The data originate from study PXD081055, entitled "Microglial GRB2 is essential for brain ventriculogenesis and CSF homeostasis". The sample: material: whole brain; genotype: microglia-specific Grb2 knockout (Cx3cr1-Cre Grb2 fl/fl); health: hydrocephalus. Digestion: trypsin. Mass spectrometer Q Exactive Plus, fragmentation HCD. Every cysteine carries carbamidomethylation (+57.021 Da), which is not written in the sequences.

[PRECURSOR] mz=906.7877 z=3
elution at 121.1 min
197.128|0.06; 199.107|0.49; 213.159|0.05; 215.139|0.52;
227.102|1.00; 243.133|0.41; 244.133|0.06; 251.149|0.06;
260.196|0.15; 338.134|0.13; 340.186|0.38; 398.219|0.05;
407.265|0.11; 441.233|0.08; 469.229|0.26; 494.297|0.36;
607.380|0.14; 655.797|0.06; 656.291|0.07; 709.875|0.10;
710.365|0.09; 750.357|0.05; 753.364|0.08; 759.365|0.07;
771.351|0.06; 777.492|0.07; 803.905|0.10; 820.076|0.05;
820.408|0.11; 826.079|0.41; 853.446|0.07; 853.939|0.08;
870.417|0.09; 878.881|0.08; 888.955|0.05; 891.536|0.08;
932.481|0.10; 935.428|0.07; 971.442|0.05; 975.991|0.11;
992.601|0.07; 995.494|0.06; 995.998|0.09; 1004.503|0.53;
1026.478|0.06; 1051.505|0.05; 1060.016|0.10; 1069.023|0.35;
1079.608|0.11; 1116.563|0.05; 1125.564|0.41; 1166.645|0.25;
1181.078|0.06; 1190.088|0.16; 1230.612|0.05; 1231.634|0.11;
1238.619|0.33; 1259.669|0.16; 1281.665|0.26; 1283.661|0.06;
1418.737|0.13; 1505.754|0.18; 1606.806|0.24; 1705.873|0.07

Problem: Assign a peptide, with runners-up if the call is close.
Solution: IEPELEGSSAVTSHDSSTNGLISFIK
ID confidence: 0.99

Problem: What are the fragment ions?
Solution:
* 199.107 = internal EP-CO
* 215.139 = a2
* 227.102 = internal EP
* 243.133 = b2
* 260.196 = y2
* 340.186 = b3
* 407.265 = y3
* 441.233 = a4
* 469.229 = b4
* 494.297 = y4
* 607.380 = y5
* 777.492 = y7
* 803.905 = y15^2+
* 826.079 = y24^3+
* 853.446 = y16^2+
* 888.955 = y17^2+
* 891.536 = y8
* 932.481 = y18^2+
* 971.442 = b19^2+
* 975.991 = y19^2+
* 995.494 = y20-H2O^2+
* 995.998 = y20-NH3^2+
* 1004.503 = y20^2+
* 1060.016 = y21-H2O^2+
* 1069.023 = y21^2+
* 1079.608 = y10
* 1116.563 = y22-H2O^2+
* 1125.564 = y22^2+
* 1166.645 = y11
* 1181.078 = y23-H2O^2+
* 1190.088 = y23^2+
* 1238.619 = y24^2+
* 1281.665 = y12
* 1418.737 = y13
* 1505.754 = y14
* 1606.806 = y15
* 1705.873 = y16